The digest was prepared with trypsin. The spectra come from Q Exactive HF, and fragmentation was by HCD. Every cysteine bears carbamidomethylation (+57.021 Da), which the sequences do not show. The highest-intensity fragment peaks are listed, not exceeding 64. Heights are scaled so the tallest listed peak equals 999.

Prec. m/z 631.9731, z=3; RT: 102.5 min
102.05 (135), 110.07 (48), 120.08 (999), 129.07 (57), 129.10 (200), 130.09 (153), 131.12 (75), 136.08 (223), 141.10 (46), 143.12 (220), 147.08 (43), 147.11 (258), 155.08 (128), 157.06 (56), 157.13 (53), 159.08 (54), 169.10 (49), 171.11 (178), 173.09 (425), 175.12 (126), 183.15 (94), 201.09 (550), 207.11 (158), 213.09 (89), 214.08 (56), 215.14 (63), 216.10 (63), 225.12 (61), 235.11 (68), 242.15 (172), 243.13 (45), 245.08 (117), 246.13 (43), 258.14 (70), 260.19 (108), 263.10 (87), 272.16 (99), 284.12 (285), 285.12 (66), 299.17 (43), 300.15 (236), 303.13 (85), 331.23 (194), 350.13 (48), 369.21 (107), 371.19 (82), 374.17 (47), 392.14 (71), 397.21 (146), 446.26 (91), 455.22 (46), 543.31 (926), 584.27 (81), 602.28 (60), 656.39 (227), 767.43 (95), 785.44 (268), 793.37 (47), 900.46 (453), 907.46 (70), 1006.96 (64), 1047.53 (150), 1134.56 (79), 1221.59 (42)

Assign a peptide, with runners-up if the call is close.
AEVASSGASSFDELPDALK (99%)

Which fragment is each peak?
| m/z | ion |
|---|---|
| 102.05 | E immonium |
| 120.08 | F immonium |
| 129.07 | internal-GA |
| 129.10 | y1-H2O |
| 130.09 | y1-NH3 |
| 143.12 | internal-VA-CO |
| 147.11 | y1 |
| 159.08 | internal-AS |
| 171.11 | internal-VA |
| 173.09 | a2 |
| 201.09 | b2 |
| 207.11 | internal-SF-CO |
| 213.09 | internal-PD |
| 215.14 | internal-EL-CO |
| 216.10 | internal-SGA |
| 225.12 | internal-EL-H2O |
| 235.11 | internal-SF |
| 243.13 | internal-EL |
| 245.08 | internal-DE |
| 258.14 | internal-VAS |
| 260.19 | y2 |
| 263.10 | internal-FD |
| 272.16 | y5^2 |
| 284.12 | internal-PDA |
| 300.15 | b3 |
| 303.13 | internal-ASSG |
| 331.23 | y3 |
| 350.13 | internal-SFD |
| 371.19 | b4 |
| 392.14 | internal-FDE |
| 397.21 | internal-LPDA |
| 446.26 | y4 |
| 543.31 | y5 |
| 584.27 | b7-H2O |
| 602.28 | b7 |
| 656.39 | y6 |
| 767.43 | y7-H2O |
| 785.44 | y7 |
| 900.46 | y8 |
| 1047.53 | y9 |
| 1134.56 | y10 |
| 1221.59 | y11 |

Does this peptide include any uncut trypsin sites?
No missed sites.

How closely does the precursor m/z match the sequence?
The m/z calculates to 631.9741, so the error is -1.5 ppm.

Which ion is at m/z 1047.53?
That's y9 at m/z 1047.53, in other words the last 9 residues (FDELPDALK), charge 1+.